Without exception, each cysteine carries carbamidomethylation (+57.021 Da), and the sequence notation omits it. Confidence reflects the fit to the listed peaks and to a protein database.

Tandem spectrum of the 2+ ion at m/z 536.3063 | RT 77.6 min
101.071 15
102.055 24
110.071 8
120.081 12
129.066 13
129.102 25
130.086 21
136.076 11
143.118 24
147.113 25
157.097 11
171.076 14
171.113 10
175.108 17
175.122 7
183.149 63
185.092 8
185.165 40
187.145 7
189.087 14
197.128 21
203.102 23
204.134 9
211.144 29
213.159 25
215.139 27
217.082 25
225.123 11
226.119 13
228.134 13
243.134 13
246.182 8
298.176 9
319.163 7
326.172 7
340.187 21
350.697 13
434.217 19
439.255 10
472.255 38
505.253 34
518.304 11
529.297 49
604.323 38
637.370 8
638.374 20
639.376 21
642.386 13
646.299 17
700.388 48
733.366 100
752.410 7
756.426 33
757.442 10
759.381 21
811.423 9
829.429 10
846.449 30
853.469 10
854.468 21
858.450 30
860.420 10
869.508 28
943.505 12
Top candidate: TTINLPLDGK
Probability correct: 0.99
Mods: none
Molecular formula: C47H82N12O16
Intensity explained: 20%
Bond coverage: 7 of 9
Interpreted peaks: [(147.113, "y1"), (204.134, "y2"), (319.163, "y3"), (529.297, "y5"), (642.386, "y6"), (756.426, "y7"), (869.508, "y8"), (203.102, "b2"), (129.102, "y1-18"), (130.086, "y1-17"), (185.092, "b2-18"), (298.176, "b3-18"), (175.108, "a2")]

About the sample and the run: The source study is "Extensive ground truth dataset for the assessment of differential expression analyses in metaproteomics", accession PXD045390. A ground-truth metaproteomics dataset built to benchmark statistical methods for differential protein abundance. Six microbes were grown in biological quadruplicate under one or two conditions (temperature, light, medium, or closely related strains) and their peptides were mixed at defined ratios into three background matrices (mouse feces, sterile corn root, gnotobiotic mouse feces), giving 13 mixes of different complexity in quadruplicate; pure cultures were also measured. Protease: trypsin. The mass spectrometer used was Orbitrap Exploris 480, with HCD as the fragmentation method.